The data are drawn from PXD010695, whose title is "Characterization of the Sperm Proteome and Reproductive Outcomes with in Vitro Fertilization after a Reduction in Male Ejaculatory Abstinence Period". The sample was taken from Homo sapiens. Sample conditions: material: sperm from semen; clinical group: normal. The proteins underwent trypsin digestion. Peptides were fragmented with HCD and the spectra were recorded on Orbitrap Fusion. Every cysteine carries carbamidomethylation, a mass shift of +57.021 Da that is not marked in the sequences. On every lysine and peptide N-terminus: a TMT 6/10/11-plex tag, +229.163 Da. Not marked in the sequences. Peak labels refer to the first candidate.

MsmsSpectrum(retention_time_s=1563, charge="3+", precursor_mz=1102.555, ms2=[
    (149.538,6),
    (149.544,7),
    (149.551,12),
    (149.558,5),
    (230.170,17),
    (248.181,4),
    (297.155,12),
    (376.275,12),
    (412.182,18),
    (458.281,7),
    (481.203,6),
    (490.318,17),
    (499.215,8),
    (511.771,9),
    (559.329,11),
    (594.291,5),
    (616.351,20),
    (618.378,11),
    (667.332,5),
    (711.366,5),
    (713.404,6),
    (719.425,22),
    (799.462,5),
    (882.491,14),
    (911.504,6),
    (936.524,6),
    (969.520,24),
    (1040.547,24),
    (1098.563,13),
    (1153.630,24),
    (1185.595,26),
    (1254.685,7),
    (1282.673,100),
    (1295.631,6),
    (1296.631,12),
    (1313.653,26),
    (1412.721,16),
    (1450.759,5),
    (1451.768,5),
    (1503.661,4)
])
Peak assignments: 1282.673 is b10, 1313.653 is y9, 1185.595 is y8, 969.520 is y6, 1040.547 is b8, 1153.630 is b9, 719.425 is y4, 616.351 is b4, 412.182 is PAQD internal, 230.170 is cleaved tag, 490.318 is y2, 1412.721 is y10, 882.491 is y5, 1098.563 is y7, 297.155 is PAQ internal, 376.275 is y1, 1296.631 is y9-NH3, 618.378 is y3, 559.329 is b3, 499.215 is PAQDS internal, 458.281 is b2, 1254.685 is a10, 911.504 is b7, 713.404 is b5, 1295.631 is y9-H2O, 667.332 is PPTELE internal, 1451.768 is b12 13C, 1450.759 is b12
Proposed sequence: EVTGPPTELEPAQDSLVQSESYTQNK
How sure: fairly high
Modified residues: only the fixed ones | Theoretical neutral mass: 3304.6716 Da | Share of listed intensity explained: 86% | Bonds covered: 19 of 25 | Neutral mass: 3304.643 Da | Termini: one end was not made by the enzyme | Stretches of unproven order: E1-V2, P6-T7, P11-A12, Q13-L16